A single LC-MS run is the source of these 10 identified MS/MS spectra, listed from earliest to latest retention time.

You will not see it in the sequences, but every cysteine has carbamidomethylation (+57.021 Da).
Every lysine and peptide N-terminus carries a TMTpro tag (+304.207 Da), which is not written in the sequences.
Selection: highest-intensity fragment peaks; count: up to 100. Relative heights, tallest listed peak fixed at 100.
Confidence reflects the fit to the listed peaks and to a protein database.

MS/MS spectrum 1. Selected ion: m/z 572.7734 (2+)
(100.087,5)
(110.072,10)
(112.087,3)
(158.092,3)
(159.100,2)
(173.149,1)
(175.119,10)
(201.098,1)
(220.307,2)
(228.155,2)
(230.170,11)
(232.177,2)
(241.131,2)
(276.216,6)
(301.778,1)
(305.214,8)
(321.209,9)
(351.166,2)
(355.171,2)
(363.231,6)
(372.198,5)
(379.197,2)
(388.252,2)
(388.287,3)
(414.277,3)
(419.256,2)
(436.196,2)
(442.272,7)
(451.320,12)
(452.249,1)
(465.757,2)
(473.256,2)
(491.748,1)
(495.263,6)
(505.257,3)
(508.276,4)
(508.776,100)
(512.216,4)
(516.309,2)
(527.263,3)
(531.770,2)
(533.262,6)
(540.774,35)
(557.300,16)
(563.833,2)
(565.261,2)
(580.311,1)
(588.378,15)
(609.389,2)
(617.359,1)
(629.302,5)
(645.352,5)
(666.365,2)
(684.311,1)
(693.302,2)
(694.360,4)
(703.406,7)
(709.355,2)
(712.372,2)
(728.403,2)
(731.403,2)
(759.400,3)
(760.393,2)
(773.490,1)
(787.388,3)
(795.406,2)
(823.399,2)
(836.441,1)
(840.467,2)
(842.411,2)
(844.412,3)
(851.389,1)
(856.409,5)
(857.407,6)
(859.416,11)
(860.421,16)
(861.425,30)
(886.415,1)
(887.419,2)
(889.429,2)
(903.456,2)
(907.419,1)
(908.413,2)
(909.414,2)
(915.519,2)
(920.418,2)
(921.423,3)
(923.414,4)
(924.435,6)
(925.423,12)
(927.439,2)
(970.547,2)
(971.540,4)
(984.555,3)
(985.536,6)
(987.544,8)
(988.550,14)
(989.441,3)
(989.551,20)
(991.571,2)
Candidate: M[Oxidation]GAENM[Oxidation]R, highly likely, 90%
Mass error: -1.3 ppm
Observed mass: 1143.532 Da
Fragment assignments: {"112.087": "Imm-R-NH3", "158.092": "y1-NH3", "175.119": "y1", "305.214": "whole tag", "372.198": "y3-CH4SO", "436.196": "y3", "452.249": "b1", "516.309": "b3-CH4SO", "540.774": "precursor-CH4SO²⁺", "580.311": "b3", "629.302": "y6-CH4SO", "645.352": "b4-CH4SO", "693.302": "y6", "709.355": "b4", "759.400": "b5-CH4SO", "795.406": "a5", "823.399": "b5"}

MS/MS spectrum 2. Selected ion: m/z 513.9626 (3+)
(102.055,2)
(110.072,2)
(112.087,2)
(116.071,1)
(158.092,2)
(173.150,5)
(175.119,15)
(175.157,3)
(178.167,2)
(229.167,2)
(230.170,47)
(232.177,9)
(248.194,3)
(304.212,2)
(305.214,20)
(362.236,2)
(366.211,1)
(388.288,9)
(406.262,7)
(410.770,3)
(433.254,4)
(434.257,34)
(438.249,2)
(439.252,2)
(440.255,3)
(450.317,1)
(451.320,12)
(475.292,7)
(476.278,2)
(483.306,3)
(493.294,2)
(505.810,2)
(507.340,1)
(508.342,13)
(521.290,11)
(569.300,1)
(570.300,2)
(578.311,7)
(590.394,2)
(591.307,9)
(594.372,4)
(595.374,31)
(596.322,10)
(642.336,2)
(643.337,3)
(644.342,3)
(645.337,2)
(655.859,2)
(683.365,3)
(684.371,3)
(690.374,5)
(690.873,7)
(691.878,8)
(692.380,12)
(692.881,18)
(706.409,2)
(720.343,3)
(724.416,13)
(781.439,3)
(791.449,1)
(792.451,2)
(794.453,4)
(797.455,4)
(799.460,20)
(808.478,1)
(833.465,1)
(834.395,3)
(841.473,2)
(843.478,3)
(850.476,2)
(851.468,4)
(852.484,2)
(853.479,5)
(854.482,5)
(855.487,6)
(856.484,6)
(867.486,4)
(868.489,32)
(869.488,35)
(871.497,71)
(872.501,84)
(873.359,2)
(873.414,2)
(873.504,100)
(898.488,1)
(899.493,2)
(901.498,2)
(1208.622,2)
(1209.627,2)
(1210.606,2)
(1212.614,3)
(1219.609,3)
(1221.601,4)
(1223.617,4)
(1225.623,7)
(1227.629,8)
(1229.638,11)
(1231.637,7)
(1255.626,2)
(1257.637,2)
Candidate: GNDENVKR, highly likely, 90%
Mass error: -0.1 ppm
Observed mass: 1538.866 Da
Fragment assignments: {"102.055": "Imm-E", "112.087": "Imm-R-NH3", "158.092": "y1-NH3", "175.119": "y1", "304.212": "y2²⁺", "305.214": "whole tag", "362.236": "b1", "410.770": "y4²⁺", "475.292": "y5²⁺", "476.278": "b2", "590.394": "y2-NH3", "591.307": "b3", "720.343": "b4", "834.395": "b5"}

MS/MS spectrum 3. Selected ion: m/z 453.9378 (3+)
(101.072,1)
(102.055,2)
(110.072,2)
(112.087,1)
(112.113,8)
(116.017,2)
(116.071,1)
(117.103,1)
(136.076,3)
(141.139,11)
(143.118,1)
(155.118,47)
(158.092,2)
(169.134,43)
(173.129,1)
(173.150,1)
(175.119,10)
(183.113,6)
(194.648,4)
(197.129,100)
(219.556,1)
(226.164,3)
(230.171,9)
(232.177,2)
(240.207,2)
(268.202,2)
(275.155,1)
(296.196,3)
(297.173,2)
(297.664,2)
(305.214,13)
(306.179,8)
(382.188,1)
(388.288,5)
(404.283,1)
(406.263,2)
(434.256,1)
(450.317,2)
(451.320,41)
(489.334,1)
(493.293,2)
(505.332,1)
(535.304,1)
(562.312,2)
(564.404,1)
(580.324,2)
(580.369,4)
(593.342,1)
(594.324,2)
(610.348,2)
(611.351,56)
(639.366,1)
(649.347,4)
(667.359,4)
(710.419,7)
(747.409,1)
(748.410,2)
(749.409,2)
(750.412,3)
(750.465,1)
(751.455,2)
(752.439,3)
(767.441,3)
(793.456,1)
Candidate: TSSSIEK, highly likely, 90%
Mass error: +1.0 ppm
Observed mass: 1358.792 Da
Fragment assignments: {"102.055": "Imm-E", "226.164": "y1²⁺", "305.214": "whole tag", "406.263": "b1", "434.256": "y5²⁺", "451.320": "y1", "493.293": "b2", "562.312": "b3-H2O", "580.324": "b3", "580.369": "y2", "639.366": "a4", "649.347": "b4-H2O", "667.359": "b4"}

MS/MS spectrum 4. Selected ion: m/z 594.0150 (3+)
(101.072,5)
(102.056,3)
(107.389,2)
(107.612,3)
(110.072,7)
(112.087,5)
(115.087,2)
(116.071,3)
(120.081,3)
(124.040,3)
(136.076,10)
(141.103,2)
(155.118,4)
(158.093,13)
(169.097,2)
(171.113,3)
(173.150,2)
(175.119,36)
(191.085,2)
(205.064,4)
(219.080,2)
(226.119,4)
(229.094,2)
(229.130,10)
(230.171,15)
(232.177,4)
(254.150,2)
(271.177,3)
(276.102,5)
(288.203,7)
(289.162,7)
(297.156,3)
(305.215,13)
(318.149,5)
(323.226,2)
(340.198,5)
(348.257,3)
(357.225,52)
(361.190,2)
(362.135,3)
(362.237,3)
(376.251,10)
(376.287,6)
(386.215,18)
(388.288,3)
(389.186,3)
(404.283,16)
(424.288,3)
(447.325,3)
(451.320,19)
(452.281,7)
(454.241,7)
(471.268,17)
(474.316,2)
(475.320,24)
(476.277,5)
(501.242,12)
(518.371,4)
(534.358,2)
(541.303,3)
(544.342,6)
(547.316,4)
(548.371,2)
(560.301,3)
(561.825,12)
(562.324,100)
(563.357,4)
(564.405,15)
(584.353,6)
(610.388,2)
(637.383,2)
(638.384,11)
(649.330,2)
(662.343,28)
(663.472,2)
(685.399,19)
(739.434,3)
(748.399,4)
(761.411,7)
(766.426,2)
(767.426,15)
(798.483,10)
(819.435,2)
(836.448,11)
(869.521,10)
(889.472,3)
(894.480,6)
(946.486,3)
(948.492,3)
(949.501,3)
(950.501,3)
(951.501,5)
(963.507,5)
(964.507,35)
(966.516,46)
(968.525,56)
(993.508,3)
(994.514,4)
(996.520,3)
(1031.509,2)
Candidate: GNADVQNNVLK, highly likely, 90%
Mass error: +5.4 ppm
Observed mass: 1779.023 Da
Fragment assignments: {"101.072": "Imm-Q", "305.215": "whole tag", "362.237": "b1", "451.320": "y1", "476.277": "b2", "547.316": "b3", "564.405": "y2", "662.343": "b4", "663.472": "y3", "761.411": "b5", "889.472": "b6"}

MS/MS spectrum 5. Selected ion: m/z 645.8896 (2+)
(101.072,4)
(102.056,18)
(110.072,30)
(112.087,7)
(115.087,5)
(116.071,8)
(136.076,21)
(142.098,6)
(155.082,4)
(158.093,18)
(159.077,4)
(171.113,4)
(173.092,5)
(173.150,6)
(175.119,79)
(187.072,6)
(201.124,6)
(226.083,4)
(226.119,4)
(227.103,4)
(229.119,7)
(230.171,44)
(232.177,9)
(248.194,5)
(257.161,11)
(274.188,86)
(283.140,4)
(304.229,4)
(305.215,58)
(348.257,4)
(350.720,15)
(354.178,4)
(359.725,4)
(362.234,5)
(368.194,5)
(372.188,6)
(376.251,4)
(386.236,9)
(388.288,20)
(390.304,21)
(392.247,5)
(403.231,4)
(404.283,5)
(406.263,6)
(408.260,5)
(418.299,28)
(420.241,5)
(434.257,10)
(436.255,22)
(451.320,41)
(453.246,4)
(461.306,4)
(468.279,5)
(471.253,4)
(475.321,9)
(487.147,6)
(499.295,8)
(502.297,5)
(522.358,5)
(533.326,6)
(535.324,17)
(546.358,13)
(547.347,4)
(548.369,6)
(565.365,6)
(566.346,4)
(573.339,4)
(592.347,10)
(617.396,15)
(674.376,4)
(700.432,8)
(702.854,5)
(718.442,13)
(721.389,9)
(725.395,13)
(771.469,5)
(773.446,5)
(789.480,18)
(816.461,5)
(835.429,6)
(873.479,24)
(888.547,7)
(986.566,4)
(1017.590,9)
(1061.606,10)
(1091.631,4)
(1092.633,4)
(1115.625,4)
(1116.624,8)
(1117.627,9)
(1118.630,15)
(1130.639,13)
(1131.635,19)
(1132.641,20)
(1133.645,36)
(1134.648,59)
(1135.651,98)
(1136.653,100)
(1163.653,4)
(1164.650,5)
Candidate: IGAATAVEVR, almost certain, 99%
Mass error: +1.4 ppm
Observed mass: 1289.765 Da
Fragment assignments: {"102.056": "Imm-E", "112.087": "Imm-R-NH3", "158.093": "y1-NH3", "175.119": "y1", "257.161": "y2-NH3", "274.188": "y2", "305.215": "whole tag", "390.304": "a1", "403.231": "y3", "418.299": "b1", "475.321": "b2", "502.297": "y4", "546.358": "b3", "573.339": "y5", "617.396": "b4", "700.432": "b5-H2O", "718.442": "b5", "771.469": "b6-H2O", "789.480": "b6", "816.461": "y8", "873.479": "y9", "888.547": "b7", "1017.590": "b8"}

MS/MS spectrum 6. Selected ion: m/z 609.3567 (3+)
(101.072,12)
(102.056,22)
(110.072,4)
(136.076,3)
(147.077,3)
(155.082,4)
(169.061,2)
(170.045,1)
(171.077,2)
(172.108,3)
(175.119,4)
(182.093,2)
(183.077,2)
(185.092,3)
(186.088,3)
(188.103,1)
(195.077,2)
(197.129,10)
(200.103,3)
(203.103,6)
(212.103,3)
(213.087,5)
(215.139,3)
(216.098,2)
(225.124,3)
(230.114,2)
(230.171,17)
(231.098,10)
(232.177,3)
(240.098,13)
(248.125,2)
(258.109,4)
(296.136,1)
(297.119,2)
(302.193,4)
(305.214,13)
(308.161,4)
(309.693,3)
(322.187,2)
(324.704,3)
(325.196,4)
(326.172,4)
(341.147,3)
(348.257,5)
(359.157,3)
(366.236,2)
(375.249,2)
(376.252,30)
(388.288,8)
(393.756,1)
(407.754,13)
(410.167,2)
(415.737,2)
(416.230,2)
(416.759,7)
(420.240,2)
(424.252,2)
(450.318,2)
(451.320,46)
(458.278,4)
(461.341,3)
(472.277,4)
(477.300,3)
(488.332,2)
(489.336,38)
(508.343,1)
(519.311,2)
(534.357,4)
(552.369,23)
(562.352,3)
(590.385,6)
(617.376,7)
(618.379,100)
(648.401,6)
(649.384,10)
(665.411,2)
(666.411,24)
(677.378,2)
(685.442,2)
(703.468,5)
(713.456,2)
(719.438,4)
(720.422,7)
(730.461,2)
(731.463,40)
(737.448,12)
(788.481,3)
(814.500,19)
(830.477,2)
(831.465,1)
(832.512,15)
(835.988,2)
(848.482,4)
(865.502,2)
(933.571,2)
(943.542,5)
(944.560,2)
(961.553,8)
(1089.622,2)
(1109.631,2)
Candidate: AIELTEQANTK, almost certain, 99%
Mass error: +2.2 ppm
Organism: Arabidopsis thaliana
Observed mass: 1825.048 Da
Fragment assignments: {"101.072": "Imm-Q", "102.056": "Imm-E", "172.108": "QA-CO internal", "186.088": "AN internal", "188.103": "NT-CO internal", "197.129": "LT-H2O internal", "200.103": "QA internal", "203.103": "TE-CO internal", "213.087": "TE-H2O internal", "215.139": "LT internal", "216.098": "NT internal", "230.114": "EQ-CO internal", "231.098": "TE internal", "240.098": "EQ-H2O internal", "258.109": "EQ internal", "305.214": "whole tag", "324.704": "y3-H2O²⁺", "325.196": "y3-NH3²⁺", "341.147": "TEQ-H2O internal", "348.257": "a1", "359.157": "TEQ internal", "376.252": "b1", "424.252": "y5-H2O²⁺", "451.320": "y1", "461.341": "a2", "489.336": "b2", "534.357": "y2-H2O", "552.369": "y2", "590.385": "a3", "618.379": "b3", "648.401": "y3-H2O", "649.384": "y3-NH3", "666.411": "y3", "703.468": "a4", "713.456": "b4-H2O", "719.438": "y4-H2O", "720.422": "y4-NH3", "731.463": "b4", "737.448": "y4", "814.500": "b5-H2O", "832.512": "b5", "848.482": "y5-NH3", "865.502": "y5", "943.542": "b6-H2O", "961.553": "b6"}

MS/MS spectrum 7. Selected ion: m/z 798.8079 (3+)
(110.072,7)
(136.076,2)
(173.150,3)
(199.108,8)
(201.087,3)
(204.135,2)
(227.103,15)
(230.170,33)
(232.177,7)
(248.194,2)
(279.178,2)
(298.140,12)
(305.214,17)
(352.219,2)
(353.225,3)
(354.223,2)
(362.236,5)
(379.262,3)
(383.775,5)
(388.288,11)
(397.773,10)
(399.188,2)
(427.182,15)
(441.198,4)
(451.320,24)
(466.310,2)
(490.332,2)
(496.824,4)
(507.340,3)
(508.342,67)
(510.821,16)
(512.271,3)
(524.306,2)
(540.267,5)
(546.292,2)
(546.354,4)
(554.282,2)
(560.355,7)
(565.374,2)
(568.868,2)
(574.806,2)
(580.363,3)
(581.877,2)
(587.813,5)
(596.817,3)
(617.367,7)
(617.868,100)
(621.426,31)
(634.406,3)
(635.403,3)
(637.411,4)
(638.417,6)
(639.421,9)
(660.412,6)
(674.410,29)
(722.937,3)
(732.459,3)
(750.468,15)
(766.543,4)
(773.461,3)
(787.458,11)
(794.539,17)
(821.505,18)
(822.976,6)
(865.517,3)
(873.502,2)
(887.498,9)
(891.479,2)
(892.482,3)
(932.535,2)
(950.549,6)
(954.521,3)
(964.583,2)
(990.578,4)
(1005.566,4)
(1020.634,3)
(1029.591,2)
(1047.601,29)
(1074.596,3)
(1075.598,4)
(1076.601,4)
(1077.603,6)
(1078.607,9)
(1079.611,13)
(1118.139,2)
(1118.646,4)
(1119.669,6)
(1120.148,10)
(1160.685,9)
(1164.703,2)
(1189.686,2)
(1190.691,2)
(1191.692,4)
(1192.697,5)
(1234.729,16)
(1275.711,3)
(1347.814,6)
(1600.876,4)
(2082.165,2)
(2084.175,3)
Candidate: GKPEVDLPEAEIGK, almost certain, 99%
Mass error: +1.3 ppm
Observed mass: 2393.402 Da
Fragment assignments: {"199.108": "PE-CO internal", "201.087": "EA internal", "227.103": "PE internal", "298.140": "PEA internal", "305.214": "whole tag", "362.236": "b1", "397.773": "b2²⁺", "427.182": "PEAE internal", "441.198": "PEVD internal", "451.320": "y1", "490.332": "y2-H2O", "508.342": "y2", "510.821": "b4²⁺", "524.306": "y7²⁺", "540.267": "PEAEI internal", "554.282": "PEVDL internal", "560.355": "b5²⁺", "617.868": "b6²⁺", "621.426": "y3", "674.410": "b7²⁺", "722.937": "b8²⁺", "732.459": "y4-H2O", "750.468": "y4", "766.543": "a2", "787.458": "b9²⁺", "794.539": "b2", "821.505": "y5", "822.976": "b10²⁺", "887.498": "b11²⁺", "932.535": "y6-H2O", "950.549": "y6", "1020.634": "b4", "1029.591": "y7-H2O", "1047.601": "y7", "1160.685": "y8", "1234.729": "b6", "1275.711": "y9", "1347.814": "b7", "1600.876": "y12"}

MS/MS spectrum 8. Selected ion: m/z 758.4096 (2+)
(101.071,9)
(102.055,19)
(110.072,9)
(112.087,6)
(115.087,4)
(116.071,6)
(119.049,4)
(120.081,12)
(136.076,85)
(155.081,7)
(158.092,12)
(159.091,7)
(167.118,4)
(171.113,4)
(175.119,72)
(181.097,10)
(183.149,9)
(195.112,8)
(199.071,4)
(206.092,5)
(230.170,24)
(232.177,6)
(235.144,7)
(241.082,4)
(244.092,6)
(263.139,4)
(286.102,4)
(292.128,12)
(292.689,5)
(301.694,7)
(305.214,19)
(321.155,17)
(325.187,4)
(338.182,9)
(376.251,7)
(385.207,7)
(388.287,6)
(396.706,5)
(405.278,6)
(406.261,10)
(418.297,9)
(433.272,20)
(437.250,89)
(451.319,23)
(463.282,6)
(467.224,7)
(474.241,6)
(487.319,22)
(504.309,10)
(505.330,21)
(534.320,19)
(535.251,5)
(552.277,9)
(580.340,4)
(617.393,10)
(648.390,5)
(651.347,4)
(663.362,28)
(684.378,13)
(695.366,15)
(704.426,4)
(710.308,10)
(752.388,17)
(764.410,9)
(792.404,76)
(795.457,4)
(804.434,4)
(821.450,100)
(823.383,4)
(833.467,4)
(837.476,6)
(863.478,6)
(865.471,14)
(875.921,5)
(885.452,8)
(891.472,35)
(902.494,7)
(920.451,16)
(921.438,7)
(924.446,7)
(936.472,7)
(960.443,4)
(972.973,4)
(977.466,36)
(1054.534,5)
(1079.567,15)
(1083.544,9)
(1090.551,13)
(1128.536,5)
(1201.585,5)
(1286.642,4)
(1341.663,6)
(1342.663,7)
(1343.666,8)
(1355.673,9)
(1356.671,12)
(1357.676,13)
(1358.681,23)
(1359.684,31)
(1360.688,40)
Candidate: QFDGLVDVYR, almost certain, 99%
Mass error: -0.5 ppm
Organism: Arabidopsis thaliana
Observed mass: 1514.805 Da
Fragment assignments: {"101.071": "Imm-Q", "112.087": "Imm-R-NH3", "120.081": "Imm-F", "136.076": "Imm-Y", "158.092": "y1-NH3", "175.119": "y1", "305.214": "whole tag", "321.155": "y2-NH3", "338.182": "y2", "385.207": "DGLV internal", "405.278": "a1", "433.272": "b1", "437.250": "y3", "535.251": "y4-NH3", "552.277": "y4", "580.340": "b2", "651.347": "y5", "695.366": "b3", "752.388": "b4", "821.450": "y7", "837.476": "a5", "865.471": "b5", "936.472": "y8", "1079.567": "b7", "1083.544": "y9"}

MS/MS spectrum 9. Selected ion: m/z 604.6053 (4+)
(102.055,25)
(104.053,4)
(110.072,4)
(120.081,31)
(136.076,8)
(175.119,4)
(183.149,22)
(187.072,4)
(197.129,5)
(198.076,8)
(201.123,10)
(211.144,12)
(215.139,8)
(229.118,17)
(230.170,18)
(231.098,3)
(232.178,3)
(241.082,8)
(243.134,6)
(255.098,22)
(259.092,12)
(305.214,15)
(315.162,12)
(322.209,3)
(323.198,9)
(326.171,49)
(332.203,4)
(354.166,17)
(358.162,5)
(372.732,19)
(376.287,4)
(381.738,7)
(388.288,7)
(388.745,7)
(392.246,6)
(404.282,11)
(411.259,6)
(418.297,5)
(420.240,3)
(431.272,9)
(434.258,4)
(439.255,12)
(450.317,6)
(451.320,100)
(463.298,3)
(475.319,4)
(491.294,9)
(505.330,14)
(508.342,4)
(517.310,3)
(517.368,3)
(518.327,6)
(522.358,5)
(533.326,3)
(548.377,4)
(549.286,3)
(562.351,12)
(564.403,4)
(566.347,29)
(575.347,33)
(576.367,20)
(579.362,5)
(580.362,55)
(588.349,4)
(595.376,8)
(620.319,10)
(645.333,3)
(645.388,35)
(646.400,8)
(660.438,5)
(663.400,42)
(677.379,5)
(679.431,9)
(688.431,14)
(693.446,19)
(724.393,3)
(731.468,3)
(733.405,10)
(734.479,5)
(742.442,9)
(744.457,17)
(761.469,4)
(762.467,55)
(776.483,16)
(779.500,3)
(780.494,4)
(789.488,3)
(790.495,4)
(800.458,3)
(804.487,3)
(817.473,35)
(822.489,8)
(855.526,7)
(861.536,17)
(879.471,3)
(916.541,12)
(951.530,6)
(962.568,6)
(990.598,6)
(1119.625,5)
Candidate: VNGIEVPLDLVGEPLDK, almost certain, 99%
Mass error: +0.1 ppm
Observed mass: 2414.392 Da
Fragment assignments: {"102.055": "Imm-E", "305.214": "whole tag", "326.171": "EVP internal", "376.287": "a1", "388.745": "y4²⁺", "404.282": "b1", "439.255": "IEVP internal", "451.320": "y1", "518.327": "b2", "566.347": "y2", "575.347": "b3", "660.438": "a4", "679.431": "y3", "688.431": "b4", "776.483": "y4", "817.473": "b5", "916.541": "b6"}
Probably co-isolated: SLASVVEELEK (3+), giving b2 505.330, b3 576.367, y2 580.362, b4 663.400, y3 693.446, b5 762.467, y4 822.489, b6 861.536, y5 951.530, b8 1119.625

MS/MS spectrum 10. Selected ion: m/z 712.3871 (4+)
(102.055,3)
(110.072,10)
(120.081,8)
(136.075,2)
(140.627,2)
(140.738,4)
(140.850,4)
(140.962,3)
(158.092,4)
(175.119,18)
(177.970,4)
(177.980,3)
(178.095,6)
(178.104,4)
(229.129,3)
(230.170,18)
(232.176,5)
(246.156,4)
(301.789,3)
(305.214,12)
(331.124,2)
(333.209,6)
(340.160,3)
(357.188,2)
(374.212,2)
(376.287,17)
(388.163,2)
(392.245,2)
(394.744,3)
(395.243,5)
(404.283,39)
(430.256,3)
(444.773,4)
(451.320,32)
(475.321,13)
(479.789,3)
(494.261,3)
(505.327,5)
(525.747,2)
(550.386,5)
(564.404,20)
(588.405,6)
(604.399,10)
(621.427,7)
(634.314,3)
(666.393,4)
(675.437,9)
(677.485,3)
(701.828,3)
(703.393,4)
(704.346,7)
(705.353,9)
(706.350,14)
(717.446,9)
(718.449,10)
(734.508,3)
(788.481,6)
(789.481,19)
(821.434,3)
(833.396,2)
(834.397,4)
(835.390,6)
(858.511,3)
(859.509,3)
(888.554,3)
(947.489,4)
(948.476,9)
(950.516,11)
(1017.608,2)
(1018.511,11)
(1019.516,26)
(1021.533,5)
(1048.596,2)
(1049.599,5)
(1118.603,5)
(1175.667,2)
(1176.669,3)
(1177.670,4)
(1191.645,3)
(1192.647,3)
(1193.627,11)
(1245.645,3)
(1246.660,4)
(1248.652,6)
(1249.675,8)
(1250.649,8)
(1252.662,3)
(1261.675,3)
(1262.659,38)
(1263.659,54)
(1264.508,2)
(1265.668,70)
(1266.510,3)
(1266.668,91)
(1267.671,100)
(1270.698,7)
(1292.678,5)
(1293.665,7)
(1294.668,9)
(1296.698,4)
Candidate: VTVANVESGGEFTVSSADDILK, highly likely, 90%
Mass error: -0.5 ppm
Observed mass: 2845.519 Da
Fragment assignments: {"102.055": "Imm-E", "120.081": "Imm-F", "305.214": "whole tag", "376.287": "a1", "404.283": "b1", "451.320": "y1", "505.327": "b2", "564.404": "y2", "604.399": "b3", "675.437": "b4", "677.485": "y3", "789.481": "b5", "888.554": "b6", "1048.596": "y7-NH3"}
Probably co-isolated: VALEACVQAR (2+), giving y1 175.119, y2 246.156, y3 374.212, b2 475.321, b3 588.405, y6 704.346, b4 717.446, b5 788.481, y7 833.396

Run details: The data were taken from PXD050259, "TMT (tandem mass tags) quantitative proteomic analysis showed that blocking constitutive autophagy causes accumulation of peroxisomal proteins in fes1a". Organism(s): Arabidopsis thaliana. Experimental condition: material: seedlings; medium: MS solid medium. Protease used: trypsin. Spectra were recorded on Q Exactive HF using HCD fragmentation.